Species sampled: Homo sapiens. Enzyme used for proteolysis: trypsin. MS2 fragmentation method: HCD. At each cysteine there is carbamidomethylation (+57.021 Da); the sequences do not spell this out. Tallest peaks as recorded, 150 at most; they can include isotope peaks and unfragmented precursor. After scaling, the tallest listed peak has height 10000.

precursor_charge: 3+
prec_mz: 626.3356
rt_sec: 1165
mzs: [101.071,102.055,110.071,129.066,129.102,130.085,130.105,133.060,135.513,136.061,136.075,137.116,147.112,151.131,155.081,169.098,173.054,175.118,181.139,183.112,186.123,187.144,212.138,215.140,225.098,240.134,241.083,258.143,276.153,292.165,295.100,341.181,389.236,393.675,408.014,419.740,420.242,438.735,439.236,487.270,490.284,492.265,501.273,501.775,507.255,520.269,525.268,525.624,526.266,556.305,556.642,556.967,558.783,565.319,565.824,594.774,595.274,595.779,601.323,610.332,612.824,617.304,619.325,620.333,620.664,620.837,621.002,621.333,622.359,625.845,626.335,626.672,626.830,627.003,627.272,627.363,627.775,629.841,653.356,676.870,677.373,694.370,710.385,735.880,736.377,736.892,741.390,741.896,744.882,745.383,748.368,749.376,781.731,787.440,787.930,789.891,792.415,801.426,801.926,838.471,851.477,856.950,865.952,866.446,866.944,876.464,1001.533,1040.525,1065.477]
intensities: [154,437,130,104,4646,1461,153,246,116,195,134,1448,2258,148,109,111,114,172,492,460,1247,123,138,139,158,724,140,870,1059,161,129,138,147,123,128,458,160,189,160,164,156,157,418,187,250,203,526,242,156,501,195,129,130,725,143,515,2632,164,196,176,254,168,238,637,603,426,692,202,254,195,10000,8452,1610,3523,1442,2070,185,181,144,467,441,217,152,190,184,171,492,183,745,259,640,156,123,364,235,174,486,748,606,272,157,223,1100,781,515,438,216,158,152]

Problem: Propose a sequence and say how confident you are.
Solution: [-17.0265]-QVGKEKGKYKEETIEK
Est. probability: 99%
Not ruled out: none found

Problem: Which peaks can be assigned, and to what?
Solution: 626.34 (precursor³⁺), 626.67 (precursor³⁺ 13C), 129.10 (y1-H2O), 627.00 (precursor³⁺ 13C2), 147.11 (y1), 130.09 (y1-NH3), 186.12 (internal-GK), 865.95 (b15²⁺), 276.15 (y2), 258.14 (y2-H2O), 866.45 (b15²⁺ 13C), 801.43 (b14²⁺), 744.88 (b13²⁺), 565.32 (b10²⁺), 240.13 (a3), 621.00 (precursor-H2O³⁺ 13C2), 748.37 (y6), 620.33 (precursor-H2O³⁺), 801.93 (b14²⁺ 13C), 620.66 (precursor-H2O³⁺ 13C), 525.27 (b5), 866.94 (b15²⁺ 13C2), 556.31 (y14³⁺), 741.39 (y12²⁺), 792.42 (b14-H2O²⁺), 676.87 (y11²⁺), 183.11 (a2), 419.74 (b8²⁺), 677.37 (y11²⁺ 13C), 876.46 (y7), 102.06 (imm(E)), 501.27 (b9²⁺), 838.47 (b8), 745.38 (b13²⁺ 13C), 612.82 (y10²⁺), 507.26 (b5-H2O), 619.33 (y5), 856.95 (b15-H2O²⁺), 694.37 (b12²⁺), 1001.53 (b9), 520.27 (y8²⁺), 621.33 (precursor-H2O³⁺ 13C3), 601.32 (y5-H2O), 556.64 (y14³⁺ 13C), 735.88 (b13-H2O²⁺), 438.74 (y7²⁺), 501.78 (b9²⁺ 13C), 736.38 (b13-H2O²⁺ 13C), 741.90 (y12²⁺ 13C), 629.84 (b11²⁺), 292.17 (internal-KY), 420.24 (b8²⁺ 13C), 439.24 (y7²⁺ 13C), 492.27 (b9-H2O²⁺), 490.28 (y4), 749.38 (y6 13C), 101.07 (imm(Q)), 130.11 (y1-H2O 13C), 710.39 (b7), 389.24 (y3), 653.36 (b6), 565.82 (b10²⁺ 13C), 136.08 (imm(Y))